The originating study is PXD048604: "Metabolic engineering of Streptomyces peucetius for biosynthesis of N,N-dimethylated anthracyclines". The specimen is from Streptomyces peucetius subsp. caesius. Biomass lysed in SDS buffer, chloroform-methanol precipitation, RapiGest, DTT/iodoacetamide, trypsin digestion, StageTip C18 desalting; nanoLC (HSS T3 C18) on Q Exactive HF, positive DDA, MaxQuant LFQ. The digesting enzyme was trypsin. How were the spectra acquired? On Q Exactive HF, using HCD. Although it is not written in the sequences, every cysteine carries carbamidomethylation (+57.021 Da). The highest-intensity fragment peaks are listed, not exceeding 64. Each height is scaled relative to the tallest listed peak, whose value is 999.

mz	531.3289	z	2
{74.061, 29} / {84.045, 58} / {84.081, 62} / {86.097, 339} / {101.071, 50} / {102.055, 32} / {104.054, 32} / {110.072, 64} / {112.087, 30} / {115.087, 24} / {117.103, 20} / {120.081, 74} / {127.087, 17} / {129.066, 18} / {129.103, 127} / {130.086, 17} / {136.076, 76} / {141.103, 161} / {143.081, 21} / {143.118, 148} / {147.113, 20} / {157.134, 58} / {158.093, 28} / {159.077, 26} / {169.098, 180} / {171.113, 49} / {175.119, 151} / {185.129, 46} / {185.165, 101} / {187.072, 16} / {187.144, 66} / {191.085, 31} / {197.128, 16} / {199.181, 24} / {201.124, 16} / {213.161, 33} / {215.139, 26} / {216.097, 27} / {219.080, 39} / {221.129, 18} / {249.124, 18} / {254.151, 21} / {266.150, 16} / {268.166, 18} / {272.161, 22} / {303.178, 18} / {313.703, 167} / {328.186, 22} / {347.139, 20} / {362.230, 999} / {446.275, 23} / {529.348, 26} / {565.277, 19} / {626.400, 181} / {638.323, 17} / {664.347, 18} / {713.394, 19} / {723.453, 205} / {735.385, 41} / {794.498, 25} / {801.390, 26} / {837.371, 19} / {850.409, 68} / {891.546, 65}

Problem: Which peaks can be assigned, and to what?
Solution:
175.119,y1 +R
529.348,y5
626.400,y6 +P
313.703,y6 2+
723.453,y7 +P
362.230,y7 2+
891.546,y9 +PA
446.275,y9 2+
171.113,b2 +AV
268.166,b3 +P
158.093,y1-NH3
143.118,a2
141.103,internal PA-CO
157.134,internal AL-CO
169.098,internal PA
185.129,internal AL
185.165,internal LV-CO
197.128,internal VP
213.161,internal LV
266.150,internal PAP
86.097,immonium L/I
112.087,immonium R-NH3

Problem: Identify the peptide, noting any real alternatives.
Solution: AVPAPPALVAR (99%)

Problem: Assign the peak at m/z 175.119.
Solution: mz=175.119; ion=y1; description=the last residue (R), charge 1+